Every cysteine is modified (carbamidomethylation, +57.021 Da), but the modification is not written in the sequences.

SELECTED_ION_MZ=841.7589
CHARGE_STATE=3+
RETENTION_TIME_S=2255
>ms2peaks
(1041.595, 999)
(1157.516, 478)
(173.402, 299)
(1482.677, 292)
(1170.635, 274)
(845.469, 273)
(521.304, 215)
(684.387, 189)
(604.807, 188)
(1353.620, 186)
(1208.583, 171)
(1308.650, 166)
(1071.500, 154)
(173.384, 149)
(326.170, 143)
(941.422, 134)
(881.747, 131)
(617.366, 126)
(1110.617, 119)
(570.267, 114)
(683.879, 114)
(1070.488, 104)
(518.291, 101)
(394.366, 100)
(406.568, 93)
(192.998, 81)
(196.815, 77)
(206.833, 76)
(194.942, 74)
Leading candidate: YYRESIEESPVEPVDIVETLR, fairly confident
PTMs: none | Precursor error: +0.3 ppm | Bonds covered: 8 of 20 | From protein: Inositol-3-phosphate synthase (ino1, A0A0D8FT57) | Observed mass: 2522.255 Da
Ions assigned: y9+ 1041.595, b9+ 1157.516, b12+ 1482.677, y10+ 1170.635, y7+ 845.469, y9++ 521.304, y12++ M+1 684.387, b11+ 1353.620, int(PVE) 326.170, b7+ 941.422, y5+ 617.366, y12++ 683.879, b8+ 1070.488, y4+ 518.291

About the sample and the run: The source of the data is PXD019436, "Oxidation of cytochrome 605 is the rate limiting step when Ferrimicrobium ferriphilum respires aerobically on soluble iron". Sample: Ferrimicrobium acidiphilum DSM 19497. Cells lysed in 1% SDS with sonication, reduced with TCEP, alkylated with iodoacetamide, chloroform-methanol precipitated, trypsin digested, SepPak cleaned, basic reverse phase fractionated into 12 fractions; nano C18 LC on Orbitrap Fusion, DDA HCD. Sample details: run type: fraction series; strain: DSM 19497; material: cells; fraction: basic reverse phase fraction 07. Proteins were subjected to digestion with trypsin. Precursors were fragmented using HCD; instrument: Orbitrap Fusion.